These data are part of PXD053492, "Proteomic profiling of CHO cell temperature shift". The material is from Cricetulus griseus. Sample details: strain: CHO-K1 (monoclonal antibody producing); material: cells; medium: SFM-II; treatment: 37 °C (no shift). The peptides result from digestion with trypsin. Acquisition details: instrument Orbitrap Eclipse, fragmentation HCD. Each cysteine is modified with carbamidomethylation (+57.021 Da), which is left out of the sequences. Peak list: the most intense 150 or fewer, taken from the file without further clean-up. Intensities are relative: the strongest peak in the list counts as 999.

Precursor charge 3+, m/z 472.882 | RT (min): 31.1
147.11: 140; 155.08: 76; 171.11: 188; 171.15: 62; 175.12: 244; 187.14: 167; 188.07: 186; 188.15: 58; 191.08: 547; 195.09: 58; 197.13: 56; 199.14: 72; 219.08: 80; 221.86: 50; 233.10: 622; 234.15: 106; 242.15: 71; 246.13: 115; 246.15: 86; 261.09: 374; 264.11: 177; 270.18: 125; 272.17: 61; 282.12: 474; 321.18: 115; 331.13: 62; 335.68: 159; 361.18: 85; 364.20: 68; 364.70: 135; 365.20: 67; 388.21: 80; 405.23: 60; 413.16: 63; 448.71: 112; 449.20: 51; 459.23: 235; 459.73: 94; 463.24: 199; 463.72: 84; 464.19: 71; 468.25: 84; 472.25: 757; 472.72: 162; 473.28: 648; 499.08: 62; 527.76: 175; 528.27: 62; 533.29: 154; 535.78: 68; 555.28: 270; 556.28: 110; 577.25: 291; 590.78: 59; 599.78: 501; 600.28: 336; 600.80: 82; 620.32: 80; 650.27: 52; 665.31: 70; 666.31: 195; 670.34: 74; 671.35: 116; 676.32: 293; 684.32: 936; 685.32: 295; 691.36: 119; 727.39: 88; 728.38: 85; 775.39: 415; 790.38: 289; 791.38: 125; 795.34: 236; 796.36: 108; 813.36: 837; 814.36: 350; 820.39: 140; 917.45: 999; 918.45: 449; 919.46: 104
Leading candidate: SMSGHPEASQMVR - near certain
Elemental formula: C56H93N19O20S2 | Calculated monoisotopic mass: 1415.6286 Da | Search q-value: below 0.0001 | Neutral mass: 1415.624 Da | Order not shown by the fragments: S3-G4, M11-V12
Labelled peaks: 917.45 is y8, 191.08 is a2, 599.78 is y11++, 282.12 is internal SGH, 918.45 is y8 M+1, 600.28 is y11++ M+1, 175.12 is y1, 459.23 is y8++, 264.11 is internal SGH-H2O, 527.76 is y9++, 533.29 is y4, 820.39 is y7, 691.36 is y6, 919.46 is y8 M+2, 459.73 is y8++ M+1, 219.08 is b2, 620.32 is y5, 665.31 is y12++, 405.23 is y3, 590.78 is y11-H2O++
Probable co-eluting peptide: MEESFSSK, charge 2, m/z 472.70; its peaks: 147.11 is y1, 234.15 is y2, 261.09 is b2, 321.18 is y3, 468.25 is y4, 555.28 is y5, 684.32 is y6, 813.36 is y7